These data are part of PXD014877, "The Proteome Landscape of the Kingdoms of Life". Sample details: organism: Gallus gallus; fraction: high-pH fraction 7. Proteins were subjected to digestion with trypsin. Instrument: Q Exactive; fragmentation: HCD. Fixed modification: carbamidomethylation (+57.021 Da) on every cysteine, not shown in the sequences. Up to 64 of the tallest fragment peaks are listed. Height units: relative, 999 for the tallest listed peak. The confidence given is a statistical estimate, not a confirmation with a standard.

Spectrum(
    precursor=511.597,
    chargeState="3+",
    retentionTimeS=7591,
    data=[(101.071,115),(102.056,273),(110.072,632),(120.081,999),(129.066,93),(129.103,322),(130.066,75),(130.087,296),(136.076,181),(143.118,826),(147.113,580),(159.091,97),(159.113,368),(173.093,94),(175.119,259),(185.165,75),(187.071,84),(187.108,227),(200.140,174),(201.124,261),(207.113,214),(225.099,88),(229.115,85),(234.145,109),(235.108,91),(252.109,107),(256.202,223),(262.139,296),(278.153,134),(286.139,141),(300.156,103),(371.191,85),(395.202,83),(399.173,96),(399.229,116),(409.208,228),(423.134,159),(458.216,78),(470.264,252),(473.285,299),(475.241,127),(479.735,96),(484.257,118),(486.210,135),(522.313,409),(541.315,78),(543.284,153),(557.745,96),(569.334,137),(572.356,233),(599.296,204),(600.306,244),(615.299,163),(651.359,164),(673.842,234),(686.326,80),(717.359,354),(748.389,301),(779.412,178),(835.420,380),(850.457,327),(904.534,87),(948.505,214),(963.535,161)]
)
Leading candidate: VSFGGHLSPELFDK
Conf.: secure, 99%
PTMs: none
Calculated monoisotopic mass: 1531.7671 Da
Matched intensity: 50%
Bonds covered: 10 of 13
Neutral mass: 1531.769 Da
Fragment assignments: 147.113 y1; 262.139 y2; 409.208 y3; 748.389 y6; 835.420 y7; 948.505 y8; 543.284 y9^2+; 600.306 y11^2+; 673.842 y12^2+; 717.359 y13^2+; 187.108 b2; 129.103 y1-H2O; 130.087 y1-NH3; 159.113 a2; 201.124 LS internal; 207.113 SF-CO internal; 235.108 SF internal; 252.109 GGH internal; 395.202 GHLS internal; 102.056 E immonium; 110.072 H immonium; 120.081 F immonium